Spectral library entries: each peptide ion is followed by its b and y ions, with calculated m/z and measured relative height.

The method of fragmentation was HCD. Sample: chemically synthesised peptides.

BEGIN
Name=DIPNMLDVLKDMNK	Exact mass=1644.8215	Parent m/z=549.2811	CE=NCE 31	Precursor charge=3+
| m/z (Th) | I [%] | assignment |
| ---: | ---: | ---: |
| 147.113 | 11 | y1 |
| 229.118 | 20 | b2 |
| 261.156 | 9 | y2 |
| 374.705 | 2 | y6 2+ |
| 392.196 | 14 | y3 |
| 424.239 | 10 | y7 2+ |
| 481.752 | 5 | y8 2+ |
| 507.223 | 19 | y4 |
| 538.294 | 13 | y9 2+ |
| 571.254 | 19 | b5 |
| 603.815 | 23 | y10 2+ |
| 635.318 | 20 | y5 |
| 660.836 | 44 | y11 2+ |
| 709.363 | 100 | y12 2+ |
| 748.402 | 17 | y6 |
| 847.471 | 13 | y7 |
| 962.498 | 27 | y8 |
| 1075.582 | 20 | y9 |
| 1206.622 | 10 | y10 |
| 1320.665 | 2 | y11 |
END

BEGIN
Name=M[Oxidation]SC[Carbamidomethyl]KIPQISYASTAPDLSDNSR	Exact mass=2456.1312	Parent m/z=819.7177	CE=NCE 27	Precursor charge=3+
| m/z (Th) | I [%] | assignment |
| ---: | ---: | ---: |
| 175.119 | 2 | y1 |
| 235.075 | 2 | b2 |
| 376.194 | 6 | y3 |
| 395.105 | 4 | b3 |
| 431.202 | 6 | b7 2+ |
| 452.212 | 17 | y8 2+ |
| 487.731 | 8 | y9 2+ |
| 487.744 | 8 | b8 2+ |
| 523.200 | 4 | b4 |
| 531.260 | 6 | b9 2+ |
| 578.253 | 6 | y5 |
| 612.791 | 4 | b10 2+ |
| 636.284 | 19 | b5 |
| 648.310 | 14 | b11 2+ |
| 691.337 | 15 | y6 |
| 733.337 | 3 | b6 |
| 806.364 | 6 | y7 |
| 861.396 | 7 | b7 |
| 903.417 | 100 | y8 |
| 974.454 | 29 | y9 |
| 1061.512 | 5 | b9 |
| 1075.501 | 12 | y10 |
| 1162.533 | 19 | y11 |
| 1224.575 | 2 | b10 |
| 1233.571 | 9 | y12 |
| 1295.612 | 3 | b11 |
| 1396.634 | 2 | y13 |
| 1483.666 | 3 | y14 |
| 1483.692 | 3 | b13 |
END

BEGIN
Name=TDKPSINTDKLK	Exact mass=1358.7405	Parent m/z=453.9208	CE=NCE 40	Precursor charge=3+
| m/z (Th) | I [%] | assignment |
| ---: | ---: | ---: |
| 147.113 | 100 | y1 |
| 173.092 | 8 | b3 2+ |
| 217.082 | 30 | b2 |
| 260.197 | 66 | y2 |
| 345.177 | 37 | b3 |
| 388.292 | 68 | y3 |
| 503.319 | 55 | y4 |
| 508.293 | 32 | y9 2+ |
| 529.262 | 50 | b5 |
| 604.366 | 83 | y5 |
| 642.346 | 19 | b6 |
| 718.409 | 69 | y6 |
| 756.389 | 21 | b7 |
| 831.493 | 12 | y7 |
| 918.525 | 31 | y8 |
| 1015.578 | 32 | y9 |
END

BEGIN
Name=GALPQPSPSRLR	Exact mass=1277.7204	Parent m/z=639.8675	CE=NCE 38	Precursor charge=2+
| m/z (Th) | I [%] | assignment |
| ---: | ---: | ---: |
| 129.066 | 4 | b2 |
| 175.119 | 27 | y1 |
| 242.150 | 13 | b3 |
| 288.203 | 6 | y2 |
| 339.203 | 10 | b4 |
| 406.741 | 42 | y7 2+ |
| 467.261 | 4 | b5 |
| 470.770 | 9 | y8 2+ |
| 519.296 | 100 | y9 2+ |
| 575.838 | 11 | y10 2+ |
| 611.357 | 11 | y11 2+ |
| 628.389 | 9 | y5 |
| 715.421 | 5 | y6 |
| 812.474 | 69 | y7 |
| 940.532 | 7 | y8 |
| 991.532 | 5 | b10 |
| 1037.585 | 31 | y9 |
| 1104.616 | 3 | b11 |
END

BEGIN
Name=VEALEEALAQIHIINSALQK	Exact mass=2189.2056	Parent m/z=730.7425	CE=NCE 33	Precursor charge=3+
| m/z (Th) | I [%] | assignment |
| ---: | ---: | ---: |
| 147.113 | 16 | y1 |
| 229.118 | 100 | b2 |
| 275.171 | 13 | y2 |
| 300.155 | 73 | b3 |
| 388.255 | 14 | y3 |
| 413.239 | 10 | b4 |
| 660.367 | 11 | y6 |
| 668.391 | 23 | y12 2+ |
| 724.933 | 14 | y13 2+ |
| 760.451 | 32 | y14 2+ |
| 773.452 | 23 | y7 |
| 824.973 | 39 | y15 2+ |
| 886.536 | 12 | y8 |
| 889.494 | 54 | y16 2+ |
| 946.036 | 14 | y17 2+ |
| 981.555 | 43 | y18 2+ |
| 1023.595 | 40 | y9 |
| 1046.076 | 9 | y19 2+ |
| 1136.679 | 9 | y10 |
| 1335.774 | 13 | y12 |
END

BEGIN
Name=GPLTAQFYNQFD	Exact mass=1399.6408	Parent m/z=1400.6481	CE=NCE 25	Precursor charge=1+
| m/z (Th) | I [%] | assignment |
| ---: | ---: | ---: |
| 369.213 | 15 | b4 |
| 568.309 | 46 | b6 |
| 686.278 | 11 | y5 |
| 715.377 | 61 | b7 |
| 833.346 | 24 | y6 |
| 878.441 | 80 | b8 |
| 961.405 | 27 | y7 |
| 992.484 | 41 | b9 |
| 1032.442 | 14 | y8 |
| 1120.542 | 100 | b10 |
| 1133.490 | 18 | y9 |
| 1267.611 | 52 | b11 |
END